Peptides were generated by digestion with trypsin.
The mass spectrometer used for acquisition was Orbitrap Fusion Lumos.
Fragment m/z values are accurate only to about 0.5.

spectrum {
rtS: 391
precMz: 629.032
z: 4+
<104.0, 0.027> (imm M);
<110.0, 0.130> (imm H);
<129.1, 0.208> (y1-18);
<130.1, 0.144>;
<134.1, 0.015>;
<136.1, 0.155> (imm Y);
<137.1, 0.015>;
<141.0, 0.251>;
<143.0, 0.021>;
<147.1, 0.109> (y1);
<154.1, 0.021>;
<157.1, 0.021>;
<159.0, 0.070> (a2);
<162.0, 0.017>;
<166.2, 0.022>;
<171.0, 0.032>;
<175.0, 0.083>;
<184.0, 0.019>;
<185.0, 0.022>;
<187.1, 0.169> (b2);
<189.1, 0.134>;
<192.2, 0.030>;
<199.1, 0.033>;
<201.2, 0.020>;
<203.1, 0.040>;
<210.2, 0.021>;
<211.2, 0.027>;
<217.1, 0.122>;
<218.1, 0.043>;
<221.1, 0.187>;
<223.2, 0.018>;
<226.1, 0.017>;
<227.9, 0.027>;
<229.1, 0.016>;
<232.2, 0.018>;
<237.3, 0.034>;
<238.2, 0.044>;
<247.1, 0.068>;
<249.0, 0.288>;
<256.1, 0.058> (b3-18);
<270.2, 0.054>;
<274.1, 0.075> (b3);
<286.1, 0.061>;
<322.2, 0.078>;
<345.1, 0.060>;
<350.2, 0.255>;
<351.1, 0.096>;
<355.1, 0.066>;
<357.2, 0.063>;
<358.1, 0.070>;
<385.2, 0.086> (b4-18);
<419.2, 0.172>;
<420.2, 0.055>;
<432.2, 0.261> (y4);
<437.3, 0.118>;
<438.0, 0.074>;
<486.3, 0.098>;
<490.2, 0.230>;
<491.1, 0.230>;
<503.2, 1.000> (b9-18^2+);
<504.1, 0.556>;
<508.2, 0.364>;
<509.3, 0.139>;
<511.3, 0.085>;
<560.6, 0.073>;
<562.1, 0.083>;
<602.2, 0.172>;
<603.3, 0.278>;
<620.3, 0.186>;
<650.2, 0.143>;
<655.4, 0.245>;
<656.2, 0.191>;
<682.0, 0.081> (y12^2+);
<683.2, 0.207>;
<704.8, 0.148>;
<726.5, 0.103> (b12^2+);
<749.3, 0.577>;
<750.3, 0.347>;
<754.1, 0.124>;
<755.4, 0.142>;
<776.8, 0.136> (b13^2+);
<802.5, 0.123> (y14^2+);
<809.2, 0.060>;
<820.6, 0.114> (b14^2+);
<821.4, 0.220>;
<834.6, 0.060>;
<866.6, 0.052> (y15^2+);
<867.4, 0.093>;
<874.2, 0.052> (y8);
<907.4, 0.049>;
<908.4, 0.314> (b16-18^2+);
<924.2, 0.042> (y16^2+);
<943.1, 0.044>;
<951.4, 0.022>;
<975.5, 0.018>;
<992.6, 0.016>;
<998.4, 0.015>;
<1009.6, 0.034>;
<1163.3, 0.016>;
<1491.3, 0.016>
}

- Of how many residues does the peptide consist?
  Residue count: 22.

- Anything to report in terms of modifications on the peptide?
  Yes. Present: oxidation on M17.

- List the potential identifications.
  ADSEYTDKLQHYTSGHM[Oxidation]TPGMK - 0.95

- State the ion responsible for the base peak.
  You are looking at b9-18^2+ at m/z 503.2, which corresponds to the first 9 residues (ADSEYTDKL), charge 2+ after loss of water.

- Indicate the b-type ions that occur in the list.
  b2, b3, b12, b13 and b14.